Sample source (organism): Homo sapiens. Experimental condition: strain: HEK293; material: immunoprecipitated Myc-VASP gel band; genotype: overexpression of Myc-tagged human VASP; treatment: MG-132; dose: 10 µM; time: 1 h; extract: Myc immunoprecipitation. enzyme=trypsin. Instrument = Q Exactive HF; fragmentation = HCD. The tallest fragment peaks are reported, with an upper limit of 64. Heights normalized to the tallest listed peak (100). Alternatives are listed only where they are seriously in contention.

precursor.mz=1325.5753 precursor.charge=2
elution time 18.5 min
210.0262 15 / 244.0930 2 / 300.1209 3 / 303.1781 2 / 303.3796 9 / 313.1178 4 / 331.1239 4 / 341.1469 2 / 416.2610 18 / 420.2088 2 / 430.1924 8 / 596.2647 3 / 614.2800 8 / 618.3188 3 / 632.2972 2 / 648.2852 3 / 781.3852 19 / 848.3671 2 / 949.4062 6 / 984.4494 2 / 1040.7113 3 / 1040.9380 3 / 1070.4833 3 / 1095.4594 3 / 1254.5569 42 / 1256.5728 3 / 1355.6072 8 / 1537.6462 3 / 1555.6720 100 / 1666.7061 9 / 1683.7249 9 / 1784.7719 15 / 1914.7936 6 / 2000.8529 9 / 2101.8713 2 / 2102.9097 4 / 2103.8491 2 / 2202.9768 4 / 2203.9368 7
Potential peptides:
* SSSSVTTSETQPCTPSSSDYSDLQR | 0.99
Theoretical neutral mass: 2649.1348 Da | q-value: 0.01 | Source protein: Vasodilator-stimulated phosphoprotein (VASP, P50552) | Position in protein: 322-346 | Organism: Homo sapiens | Neutral mass: 2649.136 Da | Residues whose order the peaks leave open: S1-T6, S8-E9, P12-C13, P15-S16, S17-D19, S21-D22, Q24-R25
Matched peaks: 303.1781 y2; 416.2610 y3; 618.3188 y5; 781.3852 y6; 1070.4833 y9; 1254.5569 y11; 1355.6072 y12; 1555.6720 y14; 1683.7249 y15; 1784.7719 y16; 2000.8529 y18; 2101.8713 y19; 1537.6462 y14-H2O; 1666.7061 y15-NH3; 244.0930 b3-H2O; 331.1239 b4-H2O; 430.1924 b5-H2O; 632.2972 b7-H2O; 848.3671 b9-H2O; 949.4062 b10-H2O